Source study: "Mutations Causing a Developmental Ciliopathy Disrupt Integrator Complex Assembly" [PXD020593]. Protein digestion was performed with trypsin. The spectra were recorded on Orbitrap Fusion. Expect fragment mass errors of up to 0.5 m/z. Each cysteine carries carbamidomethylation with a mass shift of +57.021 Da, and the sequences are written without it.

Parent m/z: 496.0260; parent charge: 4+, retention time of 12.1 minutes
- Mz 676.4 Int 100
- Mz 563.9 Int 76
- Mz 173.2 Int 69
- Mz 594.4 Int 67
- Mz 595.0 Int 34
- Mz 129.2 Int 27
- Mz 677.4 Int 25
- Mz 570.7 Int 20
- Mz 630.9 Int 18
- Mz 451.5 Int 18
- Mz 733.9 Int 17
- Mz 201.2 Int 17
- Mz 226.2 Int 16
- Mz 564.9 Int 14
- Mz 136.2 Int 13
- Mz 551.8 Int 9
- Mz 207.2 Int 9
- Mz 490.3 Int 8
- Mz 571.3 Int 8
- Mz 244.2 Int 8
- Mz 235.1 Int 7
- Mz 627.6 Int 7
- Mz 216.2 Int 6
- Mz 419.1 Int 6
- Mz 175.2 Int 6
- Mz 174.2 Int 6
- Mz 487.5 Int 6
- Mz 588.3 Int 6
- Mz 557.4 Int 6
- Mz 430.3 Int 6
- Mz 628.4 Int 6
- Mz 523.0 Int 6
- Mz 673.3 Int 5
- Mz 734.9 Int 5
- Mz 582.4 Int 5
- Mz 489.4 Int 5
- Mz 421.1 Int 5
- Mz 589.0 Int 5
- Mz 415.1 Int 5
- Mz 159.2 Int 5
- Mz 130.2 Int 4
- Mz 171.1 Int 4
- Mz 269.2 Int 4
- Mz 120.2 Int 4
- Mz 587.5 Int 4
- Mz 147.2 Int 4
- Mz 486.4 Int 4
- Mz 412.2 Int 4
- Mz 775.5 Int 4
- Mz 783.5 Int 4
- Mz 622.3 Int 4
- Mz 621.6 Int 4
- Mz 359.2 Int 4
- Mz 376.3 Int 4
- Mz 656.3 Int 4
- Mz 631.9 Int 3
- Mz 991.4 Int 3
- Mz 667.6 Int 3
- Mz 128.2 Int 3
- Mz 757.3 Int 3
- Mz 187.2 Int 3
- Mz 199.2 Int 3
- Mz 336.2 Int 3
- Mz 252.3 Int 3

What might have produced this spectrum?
{"TVAGSVDPKPVTRPATTGAR": 0.99}

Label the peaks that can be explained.
- y1, 175.2
- y7, 673.3
- y11²⁺, 563.9
- y13²⁺, 676.4
- y13³⁺, 451.5
- y14²⁺, 733.9
- y15²⁺, 783.5
- y16³⁺, 551.8
- y17³⁺, 570.7
- y18³⁺, 594.4
- b2, 201.2
- a2, 173.2

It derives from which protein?
Protein mini spindles (msps, Q9VEZ3, Drosophila melanogaster), residues 526 to 545; number of other genes with the same peptide: 1.

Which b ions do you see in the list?
b2.

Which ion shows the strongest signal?
m/z 676.4 = y13²⁺; the last 13 residues (PKPVTRPATTGAR), charge 2+.